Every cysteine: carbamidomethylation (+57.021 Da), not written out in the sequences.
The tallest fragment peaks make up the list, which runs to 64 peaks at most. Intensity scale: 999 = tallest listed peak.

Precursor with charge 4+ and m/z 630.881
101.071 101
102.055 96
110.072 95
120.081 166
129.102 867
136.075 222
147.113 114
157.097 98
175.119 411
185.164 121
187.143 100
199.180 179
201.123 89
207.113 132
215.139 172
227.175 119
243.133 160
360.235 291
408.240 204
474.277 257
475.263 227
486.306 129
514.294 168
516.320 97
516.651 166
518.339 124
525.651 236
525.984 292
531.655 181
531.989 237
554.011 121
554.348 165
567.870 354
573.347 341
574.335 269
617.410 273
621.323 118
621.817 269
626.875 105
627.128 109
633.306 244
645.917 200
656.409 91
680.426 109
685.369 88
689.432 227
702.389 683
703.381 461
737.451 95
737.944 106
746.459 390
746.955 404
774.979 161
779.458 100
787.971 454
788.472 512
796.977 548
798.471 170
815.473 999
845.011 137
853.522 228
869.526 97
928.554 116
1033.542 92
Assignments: 175.119 [y1+ +R] | 360.235 [y3+ +GK] | 474.277 [y4+ +N] | 573.347 [y5+ +V] | 702.389 [y6+ +E] | 815.473 [y7+ +I] | 408.240 [y7++] | 928.554 [y8+ +I] | 518.339 [b9++] | 567.870 [b10++ +V] | 617.410 [b11++ +V] | 645.917 [b12++ +G] | 689.432 [b13++ +S] | 746.459 [b14++ +N] | 796.977 [b15++ +T] | 531.655 [b15+++] | 853.522 [b16++ +I] | 685.369 [y6-NH3+] | 680.426 [b13-H2O++] | 737.451 [b14-H2O++] | 737.944 [b14-NH3++] | 787.971 [b15-H2O++] | 788.472 [b15-NH3++] | 845.011 [b16-NH3++] | 129.102 [int(VG-CO)] | 157.097 [int(VG)] | 187.143 [int(TI-CO)] | 199.180 [int(II-CO)] | 215.139 [int(TI)] | 227.175 [int(II)] | 243.133 [int(IE)] | 102.055 [immonium E] | 531.989 [b15+++ M+1] | 746.955 [b14++ M+1]
Candidate: KIKDRLPLAVVGSNTIIEVNGKR
Reliability: firm
Calculated mass: 2519.4911 Da
Explained intensity: 66%
Backbone bonds with an ion: 13 of 22
Taxon: Homo sapiens
Neutral mass: 2519.495 Da
Order not shown by the fragments: K1-A9, G21-K22

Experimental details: Material from Homo sapiens was analysed. Targeted quantitative mass spectrometry of ERK phospho-forms (unphosphorylated, mono- and doubly phosphorylated peptides) on a Q Exactive. Digest: trypsin. Fragmentation technique: HCD.